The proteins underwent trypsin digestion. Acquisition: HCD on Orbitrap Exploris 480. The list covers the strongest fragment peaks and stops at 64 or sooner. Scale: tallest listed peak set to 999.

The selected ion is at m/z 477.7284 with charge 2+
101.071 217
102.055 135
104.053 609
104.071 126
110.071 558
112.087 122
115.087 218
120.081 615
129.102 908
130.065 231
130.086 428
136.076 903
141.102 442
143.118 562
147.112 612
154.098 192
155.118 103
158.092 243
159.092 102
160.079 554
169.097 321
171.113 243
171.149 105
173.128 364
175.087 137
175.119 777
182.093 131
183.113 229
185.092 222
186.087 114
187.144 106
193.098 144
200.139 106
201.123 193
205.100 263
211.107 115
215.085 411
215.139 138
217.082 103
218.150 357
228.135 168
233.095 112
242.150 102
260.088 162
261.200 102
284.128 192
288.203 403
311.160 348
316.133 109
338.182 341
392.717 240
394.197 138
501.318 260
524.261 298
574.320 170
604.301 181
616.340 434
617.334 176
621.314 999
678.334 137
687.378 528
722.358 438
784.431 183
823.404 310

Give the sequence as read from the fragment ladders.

Precursor at m/z 477.7284 and 2+, hence neutral mass 953.442 Da.

The y ions, taken from the C-terminus, build up from water plus a proton (19.018):
y1 175.119: +156.101 = R
y2 338.182: +163.063 = Y
y3 524.261: +186.079 = W
y4 621.314: +97.053 = P
y5 722.358: +101.044 = T
y6 823.404: +101.046 = T
Last y ion to whole peptide (MH+): 131.05 = M

This spectrum was matched to MTTPWYR, which has a computed mass of 953.443 Da.

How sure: 0.99
Fragment annotation: [(104.053, "M immonium"), (112.087, "R-NH3 immonium"), (136.076, "Y immonium"), (158.092, "y1-NH3"), (159.092, "W immonium"), (175.119, "y1"), (205.100, "a2"), (215.085, "b2-H2O"), (233.095, "b2"), (311.160, "y4++"), (316.133, "b3-H2O"), (338.182, "y2"), (524.261, "y3"), (621.314, "y4"), (722.358, "y5"), (823.404, "y6")]